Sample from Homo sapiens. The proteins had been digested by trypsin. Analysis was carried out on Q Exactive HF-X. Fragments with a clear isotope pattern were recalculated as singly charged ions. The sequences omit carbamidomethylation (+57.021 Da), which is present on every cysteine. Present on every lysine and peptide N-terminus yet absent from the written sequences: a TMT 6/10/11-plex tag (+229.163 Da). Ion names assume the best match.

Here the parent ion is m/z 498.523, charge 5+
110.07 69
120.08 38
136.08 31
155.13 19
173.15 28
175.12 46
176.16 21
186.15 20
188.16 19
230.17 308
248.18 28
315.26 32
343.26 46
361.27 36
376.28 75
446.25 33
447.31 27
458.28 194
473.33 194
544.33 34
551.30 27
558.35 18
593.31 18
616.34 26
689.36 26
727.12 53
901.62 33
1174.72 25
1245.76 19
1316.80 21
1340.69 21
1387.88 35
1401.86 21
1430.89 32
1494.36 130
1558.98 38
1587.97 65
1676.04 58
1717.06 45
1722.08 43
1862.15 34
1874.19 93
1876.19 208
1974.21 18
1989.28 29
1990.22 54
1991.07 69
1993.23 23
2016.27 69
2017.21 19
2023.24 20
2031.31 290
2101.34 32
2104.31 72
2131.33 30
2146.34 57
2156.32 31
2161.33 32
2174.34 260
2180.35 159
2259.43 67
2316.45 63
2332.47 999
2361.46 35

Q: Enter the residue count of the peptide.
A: Length: 13 residues.

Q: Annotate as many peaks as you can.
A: 376.28 is y1, 473.33 is y2, 901.62 is y4, 1174.72 is y7, 1245.76 is y8, 1316.80 is y9, 2031.31 is y11, 2146.34 is y12, 343.26 is b1, 458.28 is b2, 1587.97 is b9, 2016.27 is b11, 315.26 is a1, 558.35 is EAK internal, 230.17 is cleaved tag

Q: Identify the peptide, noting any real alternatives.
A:
1) LN[Deamidated]KKAASGEAKPK (99%)

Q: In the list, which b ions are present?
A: b1, b2, b9 and b11.

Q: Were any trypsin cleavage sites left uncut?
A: The chain stayed uncut after K3 and K4, which makes 2.

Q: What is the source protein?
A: Histone H1.4 (H1-4, P10412), residues 107 to 119 (shared; other genes: 2).